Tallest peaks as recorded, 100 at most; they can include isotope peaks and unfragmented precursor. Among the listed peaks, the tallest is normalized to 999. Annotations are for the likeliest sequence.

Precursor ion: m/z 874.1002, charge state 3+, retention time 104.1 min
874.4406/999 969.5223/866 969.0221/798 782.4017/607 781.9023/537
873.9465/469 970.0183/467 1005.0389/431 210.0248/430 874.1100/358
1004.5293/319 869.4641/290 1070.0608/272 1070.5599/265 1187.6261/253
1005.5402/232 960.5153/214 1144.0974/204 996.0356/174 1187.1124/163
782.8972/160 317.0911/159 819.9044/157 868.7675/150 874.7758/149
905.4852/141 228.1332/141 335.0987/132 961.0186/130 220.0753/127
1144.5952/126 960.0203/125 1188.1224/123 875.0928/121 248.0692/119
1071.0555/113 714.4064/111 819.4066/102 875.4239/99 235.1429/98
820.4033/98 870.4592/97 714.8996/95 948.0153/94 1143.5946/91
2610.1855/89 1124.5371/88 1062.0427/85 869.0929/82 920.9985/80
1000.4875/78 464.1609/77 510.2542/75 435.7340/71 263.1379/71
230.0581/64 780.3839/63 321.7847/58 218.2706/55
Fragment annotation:
y_17^2 isotope: 969.5223
y_17^2: 969.0221
y_17^2 2nd isotope: 970.0183
y_18^2 isotope: 1005.0389
y_18^2: 1004.5293
y_19^2: 1070.0608
y_19^2 isotope: 1070.5599
y_18^2 2nd isotope: 1005.5402
y_17-NH3^2: 960.5153
y_20^2 isotope: 1144.0974
y_18-NH3^2: 996.0356
y_21^2: 1187.1124
b_3-H2O: 317.0911
b_3: 335.0987
y_17-NH3^2 isotope: 961.0186
a_2: 220.0753
y_20^2 2nd isotope: 1144.5952
y_17-H2O^2: 960.0203
b_2: 248.0692
y_19^2 2nd isotope: 1071.0555
y_12^2: 714.4064
y_20^2: 1143.5946
b_4-H2O: 464.1609
internal PPVTD: 510.2542
b_2-H2O: 230.0581
Assignment: C(+57.02)SSFMAPPVTDLGELRRRPGDMK
Posterior probability: 0.90
Mods: carbamidomethylation on C1
Chemical formula: C110H182N34O34S3
Precursor error: +2.6 ppm
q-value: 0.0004
From protein: Oxygen-dependent coproporphyrinogen-III oxidase, mitochondrial (CPOX, P36551)
Species: Homo sapiens

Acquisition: The study's record names Homo sapiens and Mus musculus. Cleavage enzyme: trypsin. The instrument was Q Exactive.